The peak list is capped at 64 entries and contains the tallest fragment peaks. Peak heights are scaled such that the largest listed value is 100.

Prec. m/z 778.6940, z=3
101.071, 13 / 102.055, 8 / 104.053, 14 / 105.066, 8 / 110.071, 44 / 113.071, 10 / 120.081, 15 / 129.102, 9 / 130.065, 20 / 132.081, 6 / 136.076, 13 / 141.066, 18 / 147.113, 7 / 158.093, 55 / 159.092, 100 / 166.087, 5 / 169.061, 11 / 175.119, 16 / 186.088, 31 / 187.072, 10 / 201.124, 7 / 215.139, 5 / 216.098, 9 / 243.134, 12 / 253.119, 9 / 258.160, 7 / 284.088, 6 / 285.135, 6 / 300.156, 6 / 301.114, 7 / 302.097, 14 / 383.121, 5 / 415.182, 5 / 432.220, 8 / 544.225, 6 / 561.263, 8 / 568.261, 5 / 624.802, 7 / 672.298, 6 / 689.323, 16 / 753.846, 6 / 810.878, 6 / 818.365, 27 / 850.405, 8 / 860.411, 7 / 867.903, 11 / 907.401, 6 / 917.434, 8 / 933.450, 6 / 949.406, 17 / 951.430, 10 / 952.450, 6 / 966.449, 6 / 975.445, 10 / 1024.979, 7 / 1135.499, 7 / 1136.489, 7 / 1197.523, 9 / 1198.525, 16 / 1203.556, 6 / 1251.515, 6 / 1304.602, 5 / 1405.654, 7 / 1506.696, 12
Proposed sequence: NADGELEVTTTGHQGSHIFSSF 90%
Modifications: none
Formula: C100H148N28O37
Theoretical neutral mass: 2333.0560 Da
Precursor mass error: +1.8 ppm
Bonds covered: 8 of 21
Peptide ends: one end was not made by the enzyme
Order taken from the database: N1-A2, G4-V8, G12-S20
Labelled peaks:
101.071, 13 (Imm-Q) / 102.055, 8 (Imm-E) / 104.053, 14 (unassigned) / 105.066, 8 (unassigned) / 110.071, 44 (Imm-H) / 113.071, 10 (unassigned) / 120.081, 15 (Imm-F) / 129.102, 9 (unassigned) / 130.065, 20 (unassigned) / 132.081, 6 (unassigned) / 136.076, 13 (unassigned) / 141.066, 18 (unassigned) / 147.113, 7 (unassigned) / 158.093, 55 (a2) / 159.092, 100 (unassigned) / 166.087, 5 (y1) / 169.061, 11 (b2-NH3) / 175.119, 16 (unassigned) / 186.088, 31 (b2) / 187.072, 10 (unassigned) / 201.124, 7 (unassigned) / 215.139, 5 (unassigned) / 216.098, 9 (unassigned) / 243.134, 12 (unassigned) / 253.119, 9 (y2) / 258.160, 7 (unassigned) / 284.088, 6 (b3-NH3) / 285.135, 6 (unassigned) / 300.156, 6 (int GEL) / 301.114, 7 (b3) / 302.097, 14 (int DGE) / 383.121, 5 (unassigned) / 415.182, 5 (int DGEL) / 432.220, 8 (unassigned) / 544.225, 6 (unassigned) / 561.263, 8 (unassigned) / 568.261, 5 (unassigned) / 624.802, 7 (unassigned) / 672.298, 6 (unassigned) / 689.323, 16 (unassigned) / 753.846, 6 (y14²⁺) / 810.878, 6 (unassigned) / 818.365, 27 (unassigned) / 850.405, 8 (unassigned) / 860.411, 7 (unassigned) / 867.903, 11 (unassigned) / 907.401, 6 (unassigned) / 917.434, 8 (unassigned) / 933.450, 6 (unassigned) / 949.406, 17 (unassigned) / 951.430, 10 (unassigned) / 952.450, 6 (unassigned) / 966.449, 6 (unassigned) / 975.445, 10 (unassigned) / 1024.979, 7 (unassigned) / 1135.499, 7 (unassigned) / 1136.489, 7 (unassigned) / 1197.523, 9 (unassigned) / 1198.525, 16 (unassigned) / 1203.556, 6 (y11) / 1251.515, 6 (unassigned) / 1304.602, 5 (y12) / 1405.654, 7 (y13) / 1506.696, 12 (y14)

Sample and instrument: Digestion: trypsin. Fragmentation = HCD.